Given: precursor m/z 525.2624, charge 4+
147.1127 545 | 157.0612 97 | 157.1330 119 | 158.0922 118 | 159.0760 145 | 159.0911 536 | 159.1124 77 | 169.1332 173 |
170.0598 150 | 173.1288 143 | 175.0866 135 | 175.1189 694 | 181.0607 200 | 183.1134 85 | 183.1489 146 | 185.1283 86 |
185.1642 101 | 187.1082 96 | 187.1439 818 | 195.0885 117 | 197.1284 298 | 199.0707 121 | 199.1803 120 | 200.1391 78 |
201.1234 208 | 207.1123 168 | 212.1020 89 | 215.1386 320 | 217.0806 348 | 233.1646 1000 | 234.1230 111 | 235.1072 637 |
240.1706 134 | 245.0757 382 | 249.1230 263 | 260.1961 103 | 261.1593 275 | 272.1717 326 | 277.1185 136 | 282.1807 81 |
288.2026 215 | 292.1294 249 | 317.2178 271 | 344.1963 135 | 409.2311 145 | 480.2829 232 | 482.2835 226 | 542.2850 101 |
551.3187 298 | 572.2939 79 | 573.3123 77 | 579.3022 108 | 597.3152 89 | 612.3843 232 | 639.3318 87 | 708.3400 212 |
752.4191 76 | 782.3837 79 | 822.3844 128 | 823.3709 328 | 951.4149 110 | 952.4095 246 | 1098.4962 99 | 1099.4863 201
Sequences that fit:
1. DENFGHLK[Carbamidomethyl]SSDFLAYGIK | unlikely
2. DENFGH[Carbamidomethyl]LKSSDFLAYGIK | unlikely
3. DENFGHLKSSD[Carbamidomethyl]FLAYGIK | unlikely
Measured neutral mass: 2097.020 Da
Fragment annotation (first sequence):
m/z 147.1127: y1
m/z 159.1124: y3(2+)
m/z 217.0806: a2
m/z 245.0757: b2
m/z 260.1961: y2
m/z 317.2178: y3
m/z 480.2829: y4
m/z 551.3187: y5

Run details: The digest was prepared with trypsin. Fragment ions were generated by HCD.